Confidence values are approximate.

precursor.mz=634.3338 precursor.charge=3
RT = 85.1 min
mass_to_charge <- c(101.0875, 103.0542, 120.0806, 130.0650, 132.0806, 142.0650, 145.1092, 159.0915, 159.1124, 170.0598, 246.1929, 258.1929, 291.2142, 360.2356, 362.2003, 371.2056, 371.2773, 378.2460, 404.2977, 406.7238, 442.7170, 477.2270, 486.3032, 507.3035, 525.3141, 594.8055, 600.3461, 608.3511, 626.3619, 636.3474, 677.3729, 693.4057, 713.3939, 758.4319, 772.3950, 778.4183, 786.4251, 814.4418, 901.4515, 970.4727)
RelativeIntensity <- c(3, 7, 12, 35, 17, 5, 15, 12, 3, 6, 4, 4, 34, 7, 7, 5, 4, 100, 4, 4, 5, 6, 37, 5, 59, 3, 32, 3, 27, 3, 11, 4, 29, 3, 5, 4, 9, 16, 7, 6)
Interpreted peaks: y1 = 291.2142, y2 = 378.2460, y3 = 525.3141, y4 = 626.3619, y5 = 713.3939, y6 = 814.4418, b1 = 258.1929, b2 = 371.2773, b3 = 486.3032, b4 = 600.3461, b5 = 786.4251, b6 = 901.4515, y2-H2O = 360.2356, y3-H2O = 507.3035, y4-H2O = 608.3511, b7-H2O = 970.4727, a5 = 758.4319, imm(F) = 120.0806, imm(W) = 159.0915, cleaved tag = 145.1092
Ranked matches:
1. [+144.1021]-LLDNWDSVTSTFSK[+144.1021] (prob. 0.99)
Mods: an iTRAQ 4-plex tag on the N-terminus and an iTRAQ 4-plex tag on K14; Chemical formula: C80[13C]6H133N19[15N]2O27; Intensity explained: 75%; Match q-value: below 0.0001; Protein: Apolipoprotein A-I (APOA1, P02647); Residues: 70-83; Precursor neutral mass: 1899.980 Da; Order not shown by the fragments: S7-V8

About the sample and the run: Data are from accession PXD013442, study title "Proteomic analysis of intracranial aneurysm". Taxon: Homo sapiens. The proteins underwent trypsin digestion. Spectra from LTQ Orbitrap, fragmentation method HCD.